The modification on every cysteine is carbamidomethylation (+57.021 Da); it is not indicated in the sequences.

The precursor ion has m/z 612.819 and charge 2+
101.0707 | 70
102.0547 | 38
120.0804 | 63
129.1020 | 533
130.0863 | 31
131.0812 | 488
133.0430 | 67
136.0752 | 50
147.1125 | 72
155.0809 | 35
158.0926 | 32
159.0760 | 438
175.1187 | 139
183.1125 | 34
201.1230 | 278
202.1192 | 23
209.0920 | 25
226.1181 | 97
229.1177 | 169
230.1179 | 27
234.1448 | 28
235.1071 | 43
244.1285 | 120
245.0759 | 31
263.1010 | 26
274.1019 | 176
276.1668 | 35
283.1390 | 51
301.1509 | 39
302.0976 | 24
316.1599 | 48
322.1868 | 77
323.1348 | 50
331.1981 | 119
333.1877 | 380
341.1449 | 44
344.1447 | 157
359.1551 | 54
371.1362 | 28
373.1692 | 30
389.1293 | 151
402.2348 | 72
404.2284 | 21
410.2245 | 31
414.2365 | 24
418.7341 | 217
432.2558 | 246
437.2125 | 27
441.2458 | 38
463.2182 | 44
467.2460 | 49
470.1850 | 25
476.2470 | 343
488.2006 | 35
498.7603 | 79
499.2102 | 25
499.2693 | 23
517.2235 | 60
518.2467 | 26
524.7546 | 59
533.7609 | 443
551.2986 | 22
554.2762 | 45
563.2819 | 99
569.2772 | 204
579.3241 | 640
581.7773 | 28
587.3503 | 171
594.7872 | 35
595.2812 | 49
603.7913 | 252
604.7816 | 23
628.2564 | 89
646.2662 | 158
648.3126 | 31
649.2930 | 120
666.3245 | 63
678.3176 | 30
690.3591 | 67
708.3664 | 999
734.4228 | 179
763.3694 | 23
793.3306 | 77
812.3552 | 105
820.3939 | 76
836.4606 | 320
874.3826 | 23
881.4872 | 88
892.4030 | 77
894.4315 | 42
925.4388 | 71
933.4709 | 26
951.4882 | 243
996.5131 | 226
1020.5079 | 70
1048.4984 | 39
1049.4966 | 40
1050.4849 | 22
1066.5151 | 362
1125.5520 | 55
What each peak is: 147.11: y1 +K, 234.14: y2 +S, 331.20: y3 +P, 402.23: y4 +A, 587.35: y6 +GK, 734.42: y7 +F, 881.49: y8 +F, 441.25: y8²⁺, 996.51: y9 +D, 498.76: y9²⁺, 1125.55: y10 +E, 563.28: y10²⁺, 229.12: b2 +VE, 344.14: b3 +D, 894.43: b8, 129.10: y1-H2O, 130.09: y1-NH3, 554.28: y10-H2O²⁺, 201.12: a2, 102.05: E immonium, 120.08: F immonium
Possible identities: {"VEDFFGKAPSK": "99%"}
PTMs: none | Elemental formula: C57H85N13O17 | Backbone bonds with an ion: 9 of 10 | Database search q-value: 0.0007 | Measured neutral mass: 1223.623 Da | Cleavage: one end was not made by the enzyme

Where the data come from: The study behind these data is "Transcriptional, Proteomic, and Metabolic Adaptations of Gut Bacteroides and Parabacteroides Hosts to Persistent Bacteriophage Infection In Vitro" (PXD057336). Proteolysis: trypsin. How were the spectra acquired? On Orbitrap Exploris 480, using HCD.